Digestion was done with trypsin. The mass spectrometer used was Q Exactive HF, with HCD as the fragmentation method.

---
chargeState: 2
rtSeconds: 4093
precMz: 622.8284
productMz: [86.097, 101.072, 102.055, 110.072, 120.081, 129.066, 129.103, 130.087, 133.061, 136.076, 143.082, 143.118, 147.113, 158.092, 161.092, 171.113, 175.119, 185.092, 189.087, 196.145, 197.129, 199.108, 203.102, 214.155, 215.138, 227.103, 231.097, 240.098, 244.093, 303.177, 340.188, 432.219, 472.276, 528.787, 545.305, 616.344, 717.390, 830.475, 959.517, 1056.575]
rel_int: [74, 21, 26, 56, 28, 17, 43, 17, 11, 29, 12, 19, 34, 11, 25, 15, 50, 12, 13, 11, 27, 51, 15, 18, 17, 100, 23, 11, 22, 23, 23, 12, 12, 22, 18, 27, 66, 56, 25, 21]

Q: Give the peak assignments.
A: 175.119 is y1 | 303.177 is y2 | 432.219 is y3 | 545.305 is y4 | 616.344 is y5 | 717.390 is y6 | 830.475 is y7 | 959.517 is y8 | 1056.575 is y9 | 528.787 is y9++ | 189.087 is b2 | 158.092 is y1-NH3 | 161.092 is a2 | 340.188 is internal-PEI | 86.097 is L/I immonium | 101.072 is Q immonium | 102.055 is E immonium

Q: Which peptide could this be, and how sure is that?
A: TSPEITAIEQR
Probability correct: 99%